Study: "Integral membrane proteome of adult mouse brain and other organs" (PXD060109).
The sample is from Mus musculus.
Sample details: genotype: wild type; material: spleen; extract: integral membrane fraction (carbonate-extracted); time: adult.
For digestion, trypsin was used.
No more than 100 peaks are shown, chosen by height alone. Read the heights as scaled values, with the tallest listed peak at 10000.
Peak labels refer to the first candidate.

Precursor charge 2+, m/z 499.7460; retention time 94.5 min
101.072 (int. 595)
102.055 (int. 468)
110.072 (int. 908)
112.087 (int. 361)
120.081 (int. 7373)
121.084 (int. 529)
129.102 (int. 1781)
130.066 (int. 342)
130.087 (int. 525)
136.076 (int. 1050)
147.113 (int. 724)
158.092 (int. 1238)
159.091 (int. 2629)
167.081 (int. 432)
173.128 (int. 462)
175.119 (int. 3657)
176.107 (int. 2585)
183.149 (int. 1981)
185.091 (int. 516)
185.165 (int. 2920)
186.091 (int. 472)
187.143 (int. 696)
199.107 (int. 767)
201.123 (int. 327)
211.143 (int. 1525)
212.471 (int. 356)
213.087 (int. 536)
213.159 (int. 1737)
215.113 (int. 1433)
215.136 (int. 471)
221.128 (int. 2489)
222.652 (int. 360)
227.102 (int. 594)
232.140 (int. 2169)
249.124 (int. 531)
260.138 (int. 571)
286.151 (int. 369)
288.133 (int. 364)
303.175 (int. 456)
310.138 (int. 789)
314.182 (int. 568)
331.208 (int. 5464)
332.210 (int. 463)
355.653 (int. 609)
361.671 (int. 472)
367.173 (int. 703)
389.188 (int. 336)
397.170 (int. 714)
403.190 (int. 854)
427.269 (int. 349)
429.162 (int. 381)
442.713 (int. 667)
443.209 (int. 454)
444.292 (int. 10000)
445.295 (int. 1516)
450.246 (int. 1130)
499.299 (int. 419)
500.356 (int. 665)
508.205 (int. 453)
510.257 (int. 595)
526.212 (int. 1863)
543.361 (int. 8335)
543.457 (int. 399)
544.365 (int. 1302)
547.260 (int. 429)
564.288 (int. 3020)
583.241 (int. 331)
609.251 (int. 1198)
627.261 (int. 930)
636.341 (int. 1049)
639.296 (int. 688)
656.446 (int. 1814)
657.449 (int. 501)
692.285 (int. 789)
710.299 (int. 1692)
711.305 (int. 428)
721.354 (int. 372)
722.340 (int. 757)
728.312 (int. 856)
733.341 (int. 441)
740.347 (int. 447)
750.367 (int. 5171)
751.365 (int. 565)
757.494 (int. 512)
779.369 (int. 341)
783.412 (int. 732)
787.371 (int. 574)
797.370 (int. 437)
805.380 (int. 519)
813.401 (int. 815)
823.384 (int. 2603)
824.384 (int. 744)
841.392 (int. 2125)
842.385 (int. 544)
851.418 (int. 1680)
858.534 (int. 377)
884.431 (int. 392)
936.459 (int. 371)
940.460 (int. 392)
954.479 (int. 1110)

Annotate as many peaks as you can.
175.119 is y(1) +R | 303.175 is y(2) +Q | 450.246 is y(3) +F | 564.288 is y(4) +N | 750.367 is y(5) +W | 851.418 is y(6) +T | 249.124 is b(2) +FT | 158.092 is y(1)-NH3 | 286.151 is y(2)-NH3 | 547.260 is y(4)-NH3 | 733.341 is y(5)-NH3 | 367.173 is y(5)-NH3++ | 221.128 is a(2) | 101.072 is imm. Q | 112.087 is imm. R-NH3 | 120.081 is imm. F | 159.091 is imm. W | 121.084 is imm. F isotope | 751.365 is y(5) isotope

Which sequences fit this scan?
  FTWNFQR [very high]
Likely also present: IPPDSETTLVLVGR [z=3] - 211.143 is b(2) | 232.140 is y(2) | 331.208 is y(3) | 444.292 is y(4) | 510.257 is b(5) | 543.361 is y(5) | 639.296 is b(6) | 656.446 is y(6) | 740.347 is b(7) | 757.494 is y(7) | 841.392 is b(8) | 954.479 is b(9)